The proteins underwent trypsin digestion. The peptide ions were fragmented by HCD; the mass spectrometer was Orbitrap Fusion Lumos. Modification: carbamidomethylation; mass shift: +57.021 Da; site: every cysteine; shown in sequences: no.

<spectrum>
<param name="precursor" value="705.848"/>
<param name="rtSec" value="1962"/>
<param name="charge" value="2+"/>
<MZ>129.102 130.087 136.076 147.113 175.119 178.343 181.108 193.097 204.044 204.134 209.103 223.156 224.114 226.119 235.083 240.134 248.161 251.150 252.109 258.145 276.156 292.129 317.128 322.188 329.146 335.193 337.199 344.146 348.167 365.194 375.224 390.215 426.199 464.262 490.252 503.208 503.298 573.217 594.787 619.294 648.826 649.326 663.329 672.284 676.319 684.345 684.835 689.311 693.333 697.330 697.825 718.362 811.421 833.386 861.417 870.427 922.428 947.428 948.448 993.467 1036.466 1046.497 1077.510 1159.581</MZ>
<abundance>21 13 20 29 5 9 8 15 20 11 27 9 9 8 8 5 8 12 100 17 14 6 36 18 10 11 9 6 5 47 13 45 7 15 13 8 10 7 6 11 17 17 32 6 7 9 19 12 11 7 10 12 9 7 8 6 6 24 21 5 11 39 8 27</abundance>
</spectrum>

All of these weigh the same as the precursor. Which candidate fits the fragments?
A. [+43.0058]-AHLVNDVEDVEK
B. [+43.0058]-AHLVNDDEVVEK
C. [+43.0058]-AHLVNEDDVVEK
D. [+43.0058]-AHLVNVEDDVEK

Candidate A: [+43.0058]-AHLVNDVEDVEK. Compare the matched b and y ions: 16 for A, 14 for B, 12 for C and 13 for D.

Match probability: 0.90
What each peak is:
y1-H2O	129.10
y1-NH3	130.09
y1	147.11
internal HL-CO	223.16
a2	224.11
internal HL	251.15
b2	252.11
y2-H2O	258.15
y2	276.16
internal VND	329.15
a3	337.20
internal DVE	344.15
b3	365.19
y3	375.22
b4	464.26
y4	490.25
y5	619.29
y11 2+	648.83
y11 2+ iso1	649.33
b6	693.33
precursor-NH3 2+	697.33
precursor-NH3 2+ iso1	697.83
y6	718.36
y7	833.39
y8	947.43
b9	1036.47
y9	1046.50
y10	1159.58